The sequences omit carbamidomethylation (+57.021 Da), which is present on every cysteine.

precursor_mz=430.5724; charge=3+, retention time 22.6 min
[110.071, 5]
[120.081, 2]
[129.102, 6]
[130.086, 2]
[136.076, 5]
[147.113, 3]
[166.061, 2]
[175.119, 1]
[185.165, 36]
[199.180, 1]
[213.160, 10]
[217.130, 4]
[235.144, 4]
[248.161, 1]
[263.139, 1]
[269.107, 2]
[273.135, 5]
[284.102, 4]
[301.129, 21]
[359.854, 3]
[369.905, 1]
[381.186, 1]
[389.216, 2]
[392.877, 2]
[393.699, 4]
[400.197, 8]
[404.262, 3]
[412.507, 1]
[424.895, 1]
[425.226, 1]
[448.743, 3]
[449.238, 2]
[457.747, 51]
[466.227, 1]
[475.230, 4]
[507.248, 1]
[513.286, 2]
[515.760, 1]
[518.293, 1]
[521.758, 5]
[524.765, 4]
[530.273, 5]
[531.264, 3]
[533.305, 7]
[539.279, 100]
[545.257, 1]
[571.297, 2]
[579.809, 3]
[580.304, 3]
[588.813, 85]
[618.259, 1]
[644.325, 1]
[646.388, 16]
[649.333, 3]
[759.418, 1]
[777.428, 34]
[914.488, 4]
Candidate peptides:
  IVYHMLERTK - secure, 99%
Molecular formula: C58H96N16O15S
Intensity explained: 90%
Backbone bonds with an ion: 9 of 9
Measured neutral mass: 1288.695 Da
Order not fixed by the main ion series: none
Identified fragments: y1+ (147.113); y2+ (248.161); y3+ (404.262); y4+ (533.305); y5+ (646.388); y6+ (777.428); y6++ (389.216); y7+ (914.488); y7++ (457.747); y8++ (539.279); y8+++ (359.854); y9++ (588.813); y9+++ (392.877); b2+ (213.160); b4+ (513.286); b5+ (644.325); y1-H2O+ (129.102); y1-NH3+ (130.086); y6-H2O+ (759.418); y7-H2O++ (448.743); y7-NH3++ (449.238); y8-H2O++ (530.273); y9-H2O++ (579.809); y9-NH3++ (580.304); a2+ (185.165); prec-NH3+++ (424.895); internal VY-CO (235.144); internal VY (263.139); internal HM (269.107); internal YH-CO (273.135); internal YH (301.129); internal VYH (400.197); internal YHML (545.257); immonium H (110.071); immonium Y (136.076); prec-NH3+++ 13C (425.226)

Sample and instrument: The sample: run type: standard. Fragmentation type: HCD. Origin: chemical peptide synthesis.